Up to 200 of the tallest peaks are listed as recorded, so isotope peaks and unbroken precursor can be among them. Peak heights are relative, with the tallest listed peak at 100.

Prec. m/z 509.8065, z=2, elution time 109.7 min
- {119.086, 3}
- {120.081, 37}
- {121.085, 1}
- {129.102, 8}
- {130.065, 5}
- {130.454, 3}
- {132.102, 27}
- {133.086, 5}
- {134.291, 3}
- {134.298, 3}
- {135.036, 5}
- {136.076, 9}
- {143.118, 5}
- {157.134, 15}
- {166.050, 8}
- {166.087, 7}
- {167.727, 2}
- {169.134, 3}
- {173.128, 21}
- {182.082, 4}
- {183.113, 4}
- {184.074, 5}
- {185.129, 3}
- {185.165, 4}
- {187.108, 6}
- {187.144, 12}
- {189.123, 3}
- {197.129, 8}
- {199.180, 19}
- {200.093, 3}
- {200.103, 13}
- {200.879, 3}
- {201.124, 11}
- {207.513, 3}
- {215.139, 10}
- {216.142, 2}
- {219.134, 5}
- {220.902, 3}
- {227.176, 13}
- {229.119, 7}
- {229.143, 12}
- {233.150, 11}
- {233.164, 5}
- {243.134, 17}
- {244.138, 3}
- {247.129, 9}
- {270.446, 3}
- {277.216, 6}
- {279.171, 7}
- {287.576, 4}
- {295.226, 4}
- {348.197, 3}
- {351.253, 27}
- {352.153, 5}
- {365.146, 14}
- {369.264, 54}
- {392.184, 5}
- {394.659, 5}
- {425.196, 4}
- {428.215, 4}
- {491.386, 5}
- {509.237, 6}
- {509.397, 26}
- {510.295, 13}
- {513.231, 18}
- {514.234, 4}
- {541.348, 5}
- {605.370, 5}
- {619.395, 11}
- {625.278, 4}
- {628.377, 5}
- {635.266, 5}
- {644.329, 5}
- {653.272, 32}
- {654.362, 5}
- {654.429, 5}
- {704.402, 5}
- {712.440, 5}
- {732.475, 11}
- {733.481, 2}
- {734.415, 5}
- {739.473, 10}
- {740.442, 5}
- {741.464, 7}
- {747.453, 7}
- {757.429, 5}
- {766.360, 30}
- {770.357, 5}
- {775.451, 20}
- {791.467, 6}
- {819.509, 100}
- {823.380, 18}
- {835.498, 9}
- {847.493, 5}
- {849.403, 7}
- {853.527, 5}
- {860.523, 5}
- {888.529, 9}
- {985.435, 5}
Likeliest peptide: AQSLLRALF
Confidence: 0.99
Modifications: none
Monoisotopic mass: 1017.5971 Da
Precursor error: +1.3 ppm
Order not fixed by the main ion series: A1-Q2, L5-A7
Fragment assignments: 120.081 (F immonium), 121.085 (F immonium isotope), 166.087 (y1), 200.103 (b2), 279.171 (y2), 619.395 (y5), 732.475 (y6), 733.481 (y6 isotope), 740.442 (b7), 819.509 (y7), 853.527 (b8)

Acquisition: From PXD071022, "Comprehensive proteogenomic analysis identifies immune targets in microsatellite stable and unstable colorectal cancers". The material is from Homo sapiens. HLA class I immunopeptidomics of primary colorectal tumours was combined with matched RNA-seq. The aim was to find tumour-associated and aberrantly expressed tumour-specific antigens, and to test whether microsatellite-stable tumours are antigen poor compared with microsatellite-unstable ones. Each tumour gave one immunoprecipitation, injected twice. The sample: material: primary tumor tissue (colon); clinical group: colorectal adenocarcinoma; extract: HLA class I peptides (W6/32 immunoprecipitation). These peptides were analyzed without prior protease digestion. Analysis was carried out on Orbitrap Ascend.